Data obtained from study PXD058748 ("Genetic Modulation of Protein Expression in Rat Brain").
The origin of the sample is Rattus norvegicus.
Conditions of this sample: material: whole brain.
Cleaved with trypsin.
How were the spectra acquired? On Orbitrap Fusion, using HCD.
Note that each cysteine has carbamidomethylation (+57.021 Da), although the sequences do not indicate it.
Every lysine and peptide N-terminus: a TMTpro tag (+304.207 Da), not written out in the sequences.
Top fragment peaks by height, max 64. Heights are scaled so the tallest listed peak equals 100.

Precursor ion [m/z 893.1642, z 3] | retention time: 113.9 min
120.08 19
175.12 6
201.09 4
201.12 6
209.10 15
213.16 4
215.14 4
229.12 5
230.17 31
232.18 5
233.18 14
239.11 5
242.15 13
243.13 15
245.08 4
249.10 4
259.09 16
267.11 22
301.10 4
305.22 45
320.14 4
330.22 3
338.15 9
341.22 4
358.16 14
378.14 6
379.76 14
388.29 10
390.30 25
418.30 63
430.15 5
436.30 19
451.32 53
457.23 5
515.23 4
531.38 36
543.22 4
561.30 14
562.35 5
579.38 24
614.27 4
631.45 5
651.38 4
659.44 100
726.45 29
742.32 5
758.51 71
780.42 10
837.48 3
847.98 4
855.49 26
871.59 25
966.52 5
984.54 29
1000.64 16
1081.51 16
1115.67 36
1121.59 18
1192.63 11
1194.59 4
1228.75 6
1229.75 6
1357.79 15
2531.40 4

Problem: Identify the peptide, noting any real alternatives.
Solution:
1) LLQVLEDLEQAHEEFQK (99%)

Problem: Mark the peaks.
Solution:
120.08  immonium F
201.12  internal-DL-CO
209.10  internal-AH
213.16  internal-VL
215.14  internal-LE-CO
229.12  internal-DL
239.11  internal-HE-CO
242.15  internal-LQ
243.13  internal-LE
245.08  internal-ED
249.10  internal-HE-H2O
259.09  internal-EE
267.11  internal-HE
305.22  whole tag
320.14  internal-AHE-H2O
338.15  internal-AHE
341.22  internal-LQV
358.16  internal-LED
390.30  a1
418.30  b1
451.32  y1
457.23  internal-VLED
531.38  b2
543.22  internal-HEEF
561.30  y6++
562.35  y2-NH3
579.38  y2
631.45  a3
659.44  b3
726.45  y3
758.51  b4
837.48  y4-H2O
855.49  y4
871.59  b5
966.52  y5-H2O
984.54  y5
1000.64  b6
1115.67  b7
1121.59  y6
1192.63  y7
1228.75  b8
1229.75  b8 isotope
1357.79  b9

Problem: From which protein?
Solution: RAS protein activator like 1 (Rasal1, D3ZHY9), residues 783 to 799.